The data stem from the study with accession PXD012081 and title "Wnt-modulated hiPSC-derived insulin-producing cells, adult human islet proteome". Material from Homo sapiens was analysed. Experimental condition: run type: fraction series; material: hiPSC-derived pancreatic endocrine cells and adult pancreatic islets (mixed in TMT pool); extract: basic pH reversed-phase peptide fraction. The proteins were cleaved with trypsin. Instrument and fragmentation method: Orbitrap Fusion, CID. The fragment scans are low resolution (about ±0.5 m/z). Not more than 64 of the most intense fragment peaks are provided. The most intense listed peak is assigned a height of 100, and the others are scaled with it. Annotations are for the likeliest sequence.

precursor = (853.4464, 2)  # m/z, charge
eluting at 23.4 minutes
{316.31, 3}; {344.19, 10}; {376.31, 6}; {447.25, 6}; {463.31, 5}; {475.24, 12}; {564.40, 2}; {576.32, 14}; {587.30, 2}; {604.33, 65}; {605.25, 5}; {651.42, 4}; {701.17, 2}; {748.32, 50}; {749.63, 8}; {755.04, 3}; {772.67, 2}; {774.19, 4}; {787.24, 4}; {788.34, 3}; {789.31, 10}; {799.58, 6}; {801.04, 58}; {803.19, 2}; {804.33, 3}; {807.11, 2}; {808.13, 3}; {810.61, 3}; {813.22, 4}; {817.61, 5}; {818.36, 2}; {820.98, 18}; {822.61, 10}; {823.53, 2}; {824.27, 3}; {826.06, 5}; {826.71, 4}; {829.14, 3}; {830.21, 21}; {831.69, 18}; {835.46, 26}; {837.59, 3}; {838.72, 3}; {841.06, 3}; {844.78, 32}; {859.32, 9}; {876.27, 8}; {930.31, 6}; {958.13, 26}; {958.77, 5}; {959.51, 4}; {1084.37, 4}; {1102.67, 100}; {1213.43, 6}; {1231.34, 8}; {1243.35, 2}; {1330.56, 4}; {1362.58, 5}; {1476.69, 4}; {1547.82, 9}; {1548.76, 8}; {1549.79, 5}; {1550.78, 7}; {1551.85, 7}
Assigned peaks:
376.31 y1
463.31 y2
564.40 y3
651.42 y4
748.32 y5
1102.67 y8
1231.34 y9
1362.58 y10
344.19 b1
475.24 b2
604.33 b3
701.17 b4
830.21 b5
958.13 b6
1243.35 b9
1330.56 b10
859.32 y6-NH3
1213.43 y9-H2O
587.30 b3-NH3
813.22 b5-NH3
316.31 a1
447.25 a2
576.32 a3
844.78 precursor-H2O^2
605.25 b3 13C
Best candidate: (+229.16)-NMEPEQPSTSK(+229.16)
Estimated confidence: firm, 99%
Molecular formula: C66[13C]8H122N16[15N]2O25S | Calculated mass: 1704.8758 Da | Matched intensity: 59% | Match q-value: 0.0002 | Observed mass: 1704.878 Da | Residues the ladder does not order: none